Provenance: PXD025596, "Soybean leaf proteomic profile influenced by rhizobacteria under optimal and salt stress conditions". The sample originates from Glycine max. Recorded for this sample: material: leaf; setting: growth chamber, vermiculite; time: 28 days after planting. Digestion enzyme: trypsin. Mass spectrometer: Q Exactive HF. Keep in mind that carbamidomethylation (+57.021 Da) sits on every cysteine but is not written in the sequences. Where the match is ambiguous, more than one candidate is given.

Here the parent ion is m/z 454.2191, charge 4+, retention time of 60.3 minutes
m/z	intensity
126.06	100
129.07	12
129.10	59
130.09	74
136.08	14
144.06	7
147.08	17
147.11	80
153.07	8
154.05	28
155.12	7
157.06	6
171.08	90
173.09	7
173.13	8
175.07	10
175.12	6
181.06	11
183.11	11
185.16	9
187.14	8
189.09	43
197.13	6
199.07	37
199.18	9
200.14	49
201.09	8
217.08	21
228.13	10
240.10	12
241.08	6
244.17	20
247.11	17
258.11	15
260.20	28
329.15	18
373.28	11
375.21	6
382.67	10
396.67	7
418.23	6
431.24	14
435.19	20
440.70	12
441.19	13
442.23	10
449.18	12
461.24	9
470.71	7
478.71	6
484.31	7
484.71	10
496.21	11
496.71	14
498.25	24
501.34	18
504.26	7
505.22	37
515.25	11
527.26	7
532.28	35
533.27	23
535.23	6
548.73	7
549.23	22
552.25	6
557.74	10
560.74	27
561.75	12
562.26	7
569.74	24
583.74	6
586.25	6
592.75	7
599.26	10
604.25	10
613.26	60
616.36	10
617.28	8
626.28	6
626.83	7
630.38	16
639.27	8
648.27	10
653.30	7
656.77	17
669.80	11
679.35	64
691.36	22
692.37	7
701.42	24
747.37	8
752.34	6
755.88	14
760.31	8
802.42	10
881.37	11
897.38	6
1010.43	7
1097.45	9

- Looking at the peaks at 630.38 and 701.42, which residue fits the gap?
  Observed difference: 71.04. Matching residue: alanine (A). Residue mass: 71.04.

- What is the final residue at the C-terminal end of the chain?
  Lysine, i.e. K.

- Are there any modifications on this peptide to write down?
  Nope.

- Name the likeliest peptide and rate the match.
  - ESSEEEREHAEQLIK 99%

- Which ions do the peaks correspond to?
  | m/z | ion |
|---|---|
| 129.10 | y1-H2O |
| 130.09 | y1-NH3 |
| 147.11 | y1 |
| 187.14 | y3^2 |
| 189.09 | a2 |
| 199.07 | b2-H2O |
| 217.08 | b2 |
| 260.20 | y2 |
| 329.15 | internal-AEQ |
| 373.28 | y3 |
| 375.21 | y9^3 |
| 418.23 | y10^3 |
| 442.23 | internal-AEQL |
| 461.24 | y11^3 |
| 484.31 | y4-NH3 |
| 501.34 | y4 |
| 504.26 | y12^3 |
| 533.27 | y13^3 |
| 583.74 | b10-H2O^2 |
| 592.75 | b10^2 |
| 626.83 | y10^2 |
| 630.38 | y5 |
| 648.27 | b11-H2O^2 |
| 691.36 | y11^2 |
| 701.42 | y6 |
| 747.37 | y12-NH3^2 |
| 755.88 | y12^2 |

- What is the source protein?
  Ferritin-2, chloroplastic (Q94IC4), residues 132 to 146; number of other genes with the same peptide: 3.